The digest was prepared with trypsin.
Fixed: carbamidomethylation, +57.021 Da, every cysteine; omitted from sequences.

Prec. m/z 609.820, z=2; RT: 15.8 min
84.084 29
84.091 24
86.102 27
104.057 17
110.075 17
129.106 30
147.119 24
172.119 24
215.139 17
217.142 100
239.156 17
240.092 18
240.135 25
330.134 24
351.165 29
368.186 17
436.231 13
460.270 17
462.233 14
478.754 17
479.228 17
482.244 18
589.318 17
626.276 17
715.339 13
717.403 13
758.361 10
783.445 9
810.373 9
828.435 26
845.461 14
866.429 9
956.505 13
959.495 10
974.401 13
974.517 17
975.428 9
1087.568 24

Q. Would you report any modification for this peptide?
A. No, none.

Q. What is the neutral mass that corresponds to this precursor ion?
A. The m/z less the proton mass (1.00728), all multiplied by 2, is 1217.625 Da.

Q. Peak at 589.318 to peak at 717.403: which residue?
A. The observed gap, 128.085, agrees with the residue mass of lysine (K), 128.095.

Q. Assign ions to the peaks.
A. 460.270 y4, 589.318 y5, 717.403 y6, 845.461 y7, 828.435 y7-NH3, 478.754 y8-H2O²⁺

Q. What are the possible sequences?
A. MLEQKEEALK
Assignment confidence: secure

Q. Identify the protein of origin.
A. Caldesmon (BB406_07470, A0AAE5U7X4, Helicobacter pylori), residues 60 to 69; the same sequence is also encoded elsewhere (other genes: 5).

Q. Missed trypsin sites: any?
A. After K5; 1 in total.

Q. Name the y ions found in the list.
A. y4, y5, y6 and y7.